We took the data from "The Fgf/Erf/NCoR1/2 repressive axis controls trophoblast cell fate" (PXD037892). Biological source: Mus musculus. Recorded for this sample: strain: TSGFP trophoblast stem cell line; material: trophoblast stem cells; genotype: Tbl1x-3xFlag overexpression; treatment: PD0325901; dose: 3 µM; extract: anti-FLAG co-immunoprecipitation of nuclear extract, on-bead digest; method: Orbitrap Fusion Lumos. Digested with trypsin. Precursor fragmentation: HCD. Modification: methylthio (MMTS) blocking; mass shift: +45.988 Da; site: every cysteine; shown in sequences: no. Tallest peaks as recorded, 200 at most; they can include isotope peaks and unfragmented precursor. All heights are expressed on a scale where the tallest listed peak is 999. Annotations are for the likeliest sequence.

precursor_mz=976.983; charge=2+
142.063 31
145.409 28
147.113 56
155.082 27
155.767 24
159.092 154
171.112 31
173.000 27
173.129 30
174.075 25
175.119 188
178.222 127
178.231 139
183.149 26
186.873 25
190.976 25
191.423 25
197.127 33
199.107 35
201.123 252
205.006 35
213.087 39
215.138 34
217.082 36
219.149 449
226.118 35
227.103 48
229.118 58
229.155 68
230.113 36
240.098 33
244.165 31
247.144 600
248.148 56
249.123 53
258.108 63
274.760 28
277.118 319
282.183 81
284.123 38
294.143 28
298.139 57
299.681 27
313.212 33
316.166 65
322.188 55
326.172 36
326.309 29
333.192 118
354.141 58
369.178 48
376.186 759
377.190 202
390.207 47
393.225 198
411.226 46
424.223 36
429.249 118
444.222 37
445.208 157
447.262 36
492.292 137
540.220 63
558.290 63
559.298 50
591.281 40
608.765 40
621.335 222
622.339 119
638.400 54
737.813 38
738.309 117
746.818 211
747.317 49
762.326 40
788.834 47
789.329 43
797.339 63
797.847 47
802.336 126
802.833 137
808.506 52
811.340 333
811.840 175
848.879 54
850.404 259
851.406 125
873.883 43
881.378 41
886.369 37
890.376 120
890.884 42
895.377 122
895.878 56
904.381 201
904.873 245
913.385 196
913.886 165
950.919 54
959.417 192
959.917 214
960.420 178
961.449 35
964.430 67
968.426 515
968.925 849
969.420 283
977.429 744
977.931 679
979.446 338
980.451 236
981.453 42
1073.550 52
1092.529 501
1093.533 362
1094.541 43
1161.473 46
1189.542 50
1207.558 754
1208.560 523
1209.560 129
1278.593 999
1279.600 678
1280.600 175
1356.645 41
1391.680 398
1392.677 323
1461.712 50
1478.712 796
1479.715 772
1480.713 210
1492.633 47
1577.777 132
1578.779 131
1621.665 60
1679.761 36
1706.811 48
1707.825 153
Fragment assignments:
ion	m/z
y1	175.119
y2	322.188
y3	393.225
y4	492.292
y5	621.335
y7	850.404
y8	979.446
y9	1092.529
y10	1207.558
y11	1278.593
y12	1391.680
y13	1478.712
y14	1577.777
y15	1706.811
b2	247.144
b3	376.186
y10-H2O	1189.542
a2	219.149
int VA	171.112
int SL-CO	173.129
int SL	201.123
int EV	229.118
int FE-CO	249.123
int FE	277.118
b2 M+1	248.148
b3 M+1	377.190
y5 M+1	622.339
y7 M+1	851.406
y8 M+1	980.451
y8 M+2	981.453
y9 M+1	1093.533
y9 M+2	1094.541
y10 M+1	1208.560
y10 M+2	1209.560
y11 M+1	1279.600
y11 M+2	1280.600
y12 M+1	1392.677
y13 M+1	1479.715
y13 M+2	1480.713
y14 M+1	1578.779
Top hit: VFEVSLADLQ[Deamidated]NDEVAFR (confident)
Elemental formula: C87H133N21O30; Observed mass: 1951.951 Da; Stretches of unproven order: V1-F2, N11-D12